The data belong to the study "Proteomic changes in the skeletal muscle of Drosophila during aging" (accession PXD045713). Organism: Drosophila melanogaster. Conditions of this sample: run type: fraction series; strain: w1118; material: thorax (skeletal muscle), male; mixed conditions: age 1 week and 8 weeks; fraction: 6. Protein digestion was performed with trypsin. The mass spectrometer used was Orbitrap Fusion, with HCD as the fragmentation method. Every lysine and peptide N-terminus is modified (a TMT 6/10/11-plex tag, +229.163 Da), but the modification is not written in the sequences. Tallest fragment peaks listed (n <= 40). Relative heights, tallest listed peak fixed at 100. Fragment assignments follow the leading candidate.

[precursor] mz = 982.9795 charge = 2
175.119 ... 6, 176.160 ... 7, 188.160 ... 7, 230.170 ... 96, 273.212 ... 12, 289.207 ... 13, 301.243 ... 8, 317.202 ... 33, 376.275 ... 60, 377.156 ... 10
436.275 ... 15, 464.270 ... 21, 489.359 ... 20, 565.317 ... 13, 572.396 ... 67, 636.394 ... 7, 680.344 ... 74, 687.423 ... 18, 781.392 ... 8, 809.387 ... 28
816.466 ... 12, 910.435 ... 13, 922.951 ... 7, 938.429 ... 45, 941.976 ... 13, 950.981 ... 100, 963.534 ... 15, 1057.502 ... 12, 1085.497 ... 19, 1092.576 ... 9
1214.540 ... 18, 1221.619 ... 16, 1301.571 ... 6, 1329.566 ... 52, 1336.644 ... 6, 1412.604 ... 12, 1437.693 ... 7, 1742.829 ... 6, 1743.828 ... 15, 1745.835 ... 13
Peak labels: y1+ 376.275, y2+ 489.359, y3+ 636.394, b1+ 317.202, b2+ 464.270, b3+ 565.317, b4+ 680.344, b5+ 809.387, b6+ 938.429, b7+ 1085.497, b8+ 1214.540, b9+ 1329.566, y3-CH4SO+ 572.396, y4-CH4SO+ 687.423, y5-CH4SO+ 816.466, y6-CH4SO+ 963.534, y7-CH4SO+ 1092.576, y8-CH4SO+ 1221.619, y9-CH4SO+ 1336.644, y10-CH4SO+ 1437.693, b10-CH4SO+ 1412.604, a1+ 289.207, a2+ 436.275, a5+ 781.392, a6+ 910.435, a7+ 1057.502, a9+ 1301.571, p-CH4SO++ 950.981, tag ion 230.170
Call: SFTDEEFEDM[Oxidation]IK
Probability: 99%
Modifications: oxidation on M10
Molecular formula: C81[13C]8H135N15[15N]2O30S
Calculated mass: 1963.9491 Da
Explained intensity: 89%
Bonds covered: 11 of 11
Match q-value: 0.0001
Protein match: Menage a trois, isoform A (metro, A1Z8G0)
Position in protein: 535-546
Neutral mass: 1963.944 Da